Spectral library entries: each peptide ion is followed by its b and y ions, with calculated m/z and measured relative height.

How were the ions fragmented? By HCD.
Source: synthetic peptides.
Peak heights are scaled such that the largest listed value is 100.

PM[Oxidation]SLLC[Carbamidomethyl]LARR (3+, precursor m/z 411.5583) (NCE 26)
[175.119,6] y1+,[245.095,11] b2+,
[332.127,2] b3+,[338.190,2] y5++,
[394.732,5] y6++,[402.257,2] y3+,
[445.212,3] b4+,[451.274,9] y7++,
[494.790,100] y8++,[529.778,1] b9++,
[558.296,1] b5+,[568.307,51] y9++,
[675.372,1] y5+

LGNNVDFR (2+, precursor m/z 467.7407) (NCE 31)
[171.113,18] b2+,[175.119,24] y1+,
[285.156,6] b3+,[322.187,100] y2+,
[399.199,4] b4+,[437.214,39] y3+,
[498.267,2] b5+,[536.283,18] y4+,
[650.326,22] y5+,[764.369,24] y6+,
[821.390,83] y7+

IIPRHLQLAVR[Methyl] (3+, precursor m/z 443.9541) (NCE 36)
[189.135,31] y1+,[227.175,1] b2+,
[288.203,6] y2+,[359.240,7] y3+,
[425.767,5] y7++,[429.769,3] b7++,
[472.324,8] y4+,[552.343,100] y9++,
[600.383,8] y5+,[608.885,9] y10++,
[713.467,5] y6+,[850.526,10] y7+

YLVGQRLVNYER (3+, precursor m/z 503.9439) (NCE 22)
[277.155,17] b2+,[376.223,1] b3+,
[539.294,2] y8++,[567.804,28] y9++,
[581.268,2] y4+,[617.339,100] y10++,
[673.881,10] y11++

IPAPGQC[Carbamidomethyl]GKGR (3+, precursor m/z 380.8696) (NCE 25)
[211.144,3] b2+,[381.687,4] y7++,
[417.257,2] y4+,[430.214,100] y8++,
[465.732,22] y9++,[514.259,20] y10++,
[577.287,2] y5+,[762.368,3] y7+,
[859.420,5] y8+

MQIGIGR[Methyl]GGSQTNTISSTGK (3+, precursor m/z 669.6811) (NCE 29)
[204.134,2] y2+,[260.106,36] b2+,
[305.182,2] y3+,[373.190,4] b3+,
[392.214,2] y4+,[430.212,2] b4+,
[479.246,6] y5+,[592.330,2] y6+,
[693.378,3] y7+,[732.874,16] y15++,
[789.416,7] y16++,[807.421,3] y8+,
[817.926,72] y17++,[874.469,100] y18++,
[908.468,3] y9+,[938.498,10] y19++

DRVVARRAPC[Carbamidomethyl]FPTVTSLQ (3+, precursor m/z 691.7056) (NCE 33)
[147.076,100] y1+,[260.160,26] y2+,
[272.135,2] b2+,[347.193,2] y3+,
[427.259,1] b7++,[448.240,2] y4+,
[462.778,2] b8++,[591.320,3] b10++,
[648.356,1] y6+,[664.854,2] b11++,
[697.410,1] b6+,[745.409,1] y7+,
[763.904,2] b13++,[813.438,4] b14++,
[863.962,2] b15++,[892.477,5] y8+,
[901.491,2] y16++,[907.478,6] b16++,
[964.020,5] b17++

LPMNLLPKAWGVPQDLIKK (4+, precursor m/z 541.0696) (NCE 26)
[147.113,8] y1+,[211.144,17] b2+,
[251.192,5] y4++,[275.208,4] y2+,
[342.185,26] b3+,[388.292,7] y3+,
[395.233,8] y10+++,[418.912,2] y11+++,
[421.261,100] y7++,[454.275,7] b8++,
[470.795,9] y8++,[499.306,43] y9++,
[501.376,7] y4+,[569.350,35] y15+++,
[582.834,6] b10++,[592.345,82] y10++,
[607.365,7] y16+++,[611.344,6] b11++,
[616.403,14] y5+,[627.864,75] y11++,
[651.045,19] y17+++,[660.878,8] b12++,
[683.396,76] y18+++,[740.438,4] y13++,
[744.461,5] y6+,[830.948,4] b15++,
[841.514,67] y7+,[910.543,5] y16++,
[978.581,4] b9+,[997.604,7] y9+